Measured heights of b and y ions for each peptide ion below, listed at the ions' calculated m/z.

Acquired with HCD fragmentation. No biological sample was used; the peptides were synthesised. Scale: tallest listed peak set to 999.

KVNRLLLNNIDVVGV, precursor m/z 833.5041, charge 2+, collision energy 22
    118.086 = 3 y1
    175.108 = 17 y2
    228.171 = 4 b2
    274.176 = 50 y3
    373.245 = 33 y4
    488.271 = 18 y5
    498.315 = 7 b4
    533.330 = 14 b9²⁺
    589.872 = 40 b10²⁺
    611.399 = 9 b5
    647.385 = 255 b11²⁺
    696.920 = 700 b12²⁺
    715.398 = 9 y7
    724.483 = 54 b6
    746.454 = 999 b13²⁺
    769.457 = 7 y14²⁺
    774.965 = 221 b14²⁺
    829.441 = 18 y8
    837.567 = 43 b7
    942.525 = 21 y9
    951.610 = 23 b8
    1065.653 = 13 b9
    1178.737 = 40 b10
    1293.764 = 37 b11
    1392.832 = 32 b12

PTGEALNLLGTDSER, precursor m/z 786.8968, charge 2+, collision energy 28
    175.119 = 239 y1
    199.108 = 529 b2
    385.172 = 451 b4
    391.194 = 204 y3
    456.209 = 316 b5
    506.221 = 99 y4
    569.293 = 335 b6
    607.268 = 127 y5
    664.290 = 980 y6
    683.336 = 166 b7
    777.374 = 999 y7
    796.420 = 331 b8
    890.458 = 455 y8
    909.504 = 219 b9
    1004.501 = 896 y9
    1117.585 = 434 y10
    1188.622 = 366 y11
    1374.686 = 376 y13

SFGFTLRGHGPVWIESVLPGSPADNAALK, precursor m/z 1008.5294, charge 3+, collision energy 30
    147.113 = 56 y1
    235.108 = 45 b2
    260.197 = 49 y2
    292.129 = 58 b3
    331.234 = 32 y3
    516.314 = 152 y5
    520.772 = 95 y11²⁺
    530.770 = 109 b10²⁺
    540.245 = 51 b5
    579.296 = 57 b11²⁺
    628.830 = 413 b12²⁺
    631.341 = 51 y6
    721.870 = 425 b13²⁺
    778.412 = 348 b14²⁺
    799.431 = 248 y8
    809.430 = 37 b7
    842.933 = 332 b15²⁺
    866.452 = 83 b8
    886.449 = 356 b16²⁺
    886.463 = 356 y9
    935.984 = 64 b17²⁺
    943.484 = 115 y10
    992.526 = 94 b18²⁺
    1003.511 = 192 b9
    1011.039 = 21 y20²⁺
    1040.537 = 999 y11
    1060.532 = 125 b10
    1153.621 = 203 y12
    1252.690 = 50 y13
    1256.653 = 144 b12
    1339.722 = 74 y14
    1442.733 = 39 b13
    1468.764 = 29 y15

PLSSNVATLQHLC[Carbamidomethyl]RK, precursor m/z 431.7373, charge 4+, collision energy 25
    147.113 = 34 y1
    211.144 = 81 b2
    298.176 = 30 b3
    303.214 = 10 y2
    318.848 = 8 y7³⁺
    352.531 = 29 y8³⁺
    357.197 = 30 y5²⁺
    376.210 = 23 y9³⁺
    385.208 = 48 b4
    409.233 = 16 y10³⁺
    421.227 = 89 y6²⁺
    463.245 = 52 y3
    477.769 = 187 y7²⁺
    499.251 = 454 b5
    528.293 = 999 y8²⁺
    563.811 = 891 y9²⁺
    576.329 = 52 y4
    598.320 = 208 b6
    613.345 = 41 y10²⁺
    713.388 = 65 y5
    841.446 = 26 y6

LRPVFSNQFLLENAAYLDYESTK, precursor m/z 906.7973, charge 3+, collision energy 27
    147.113 = 70 y1
    270.192 = 105 b2
    335.193 = 156 y3
    464.235 = 132 y4
    471.761 = 287 b8²⁺
    545.296 = 462 b9²⁺
    601.838 = 445 b10²⁺
    627.298 = 138 y5
    658.380 = 383 b11²⁺
    722.901 = 203 b12²⁺
    742.325 = 410 y6
    779.922 = 155 b13²⁺
    815.441 = 749 b14²⁺
    855.409 = 536 y7
    932.491 = 120 b16²⁺
    942.516 = 224 b8
    1018.473 = 782 y8
    1089.510 = 999 y9
    1160.547 = 308 y10
    1202.668 = 365 b10
    1274.590 = 367 y11
    1315.752 = 147 b11
    1403.633 = 311 y12
    1444.795 = 122 b12
    1516.717 = 198 y13